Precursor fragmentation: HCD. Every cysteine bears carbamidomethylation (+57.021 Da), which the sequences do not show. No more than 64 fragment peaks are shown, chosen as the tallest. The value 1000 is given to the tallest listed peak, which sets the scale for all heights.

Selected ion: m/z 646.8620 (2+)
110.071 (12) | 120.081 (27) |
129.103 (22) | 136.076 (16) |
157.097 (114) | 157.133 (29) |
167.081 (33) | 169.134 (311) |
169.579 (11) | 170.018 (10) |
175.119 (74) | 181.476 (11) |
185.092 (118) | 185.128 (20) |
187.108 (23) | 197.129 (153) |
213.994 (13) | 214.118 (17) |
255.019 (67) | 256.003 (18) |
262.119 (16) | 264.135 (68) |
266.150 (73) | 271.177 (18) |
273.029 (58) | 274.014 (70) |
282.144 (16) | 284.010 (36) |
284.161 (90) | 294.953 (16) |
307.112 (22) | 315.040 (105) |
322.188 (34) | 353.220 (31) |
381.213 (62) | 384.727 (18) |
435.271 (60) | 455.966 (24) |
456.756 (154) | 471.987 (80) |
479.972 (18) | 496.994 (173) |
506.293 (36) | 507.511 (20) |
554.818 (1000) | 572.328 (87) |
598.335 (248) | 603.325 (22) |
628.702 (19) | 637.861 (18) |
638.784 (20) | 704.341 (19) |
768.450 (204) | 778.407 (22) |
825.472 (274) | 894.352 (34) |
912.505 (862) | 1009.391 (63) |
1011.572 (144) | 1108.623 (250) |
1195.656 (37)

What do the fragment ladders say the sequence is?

The 2+ precursor ion, m/z 646.8620, has neutral mass 1291.709 Da.

Take water plus a proton (19.018) as the start and read the y series from the C-terminus:
y1 175.119: +156.101 = R
y2 322.188: +147.069 = F
y3 435.271: +113.083 = L/I
y4 572.328: +137.057 = H
y6 768.450: +196.122 = a gap that could be P + V
y7 825.472: +57.022 = G
y8 912.505: +87.033 = S
y9 1011.572: +99.067 = V
y10 1108.623: +97.051 = P
y11 1195.656: +87.033 = S
Intact peptide (MH+) less the final y ion: 97.06 = P

In the b series, reading runs from the N-terminus and begins at a proton (1.007):
b2 185.092: +184.085 = a gap that could be P + S
b3 282.144: +97.052 = P
b4 381.213: +99.069 = V

From these steps alone: PSPVSG(196.122 Da)HLFR. L is written for L/I.

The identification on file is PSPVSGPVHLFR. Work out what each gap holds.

196.122 Da is PV, whose residues add up to 196.121.
Calculated mass 1291.704 Da; observed 1291.709 Da.

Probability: 0.99
Interpreted peaks: y10++ = 554.818 | y8 = 912.505 | int. PV-CO = 169.134 | y7 = 825.472 | y10 = 1108.623 | y11++ = 598.335 | y6 = 768.450 | y8++ = 456.756 | int. PV = 197.129 | y9 = 1011.572 | b2 = 185.092 | a2 = 157.097 | int. SPV = 284.161 | y4 = 572.328 | y1 = 175.119 | int. SPV-H2O = 266.150 | b3-H2O = 264.135 | b4 = 381.213 | y3 = 435.271 | y11 = 1195.656 | y9++ = 506.293 | y2 = 322.188 | b2-H2O = 167.081 | a4 = 353.220 | Imm-F = 120.081 | int. VS = 187.108 | y6++ = 384.727 | b3 = 282.144 | Imm-H = 110.071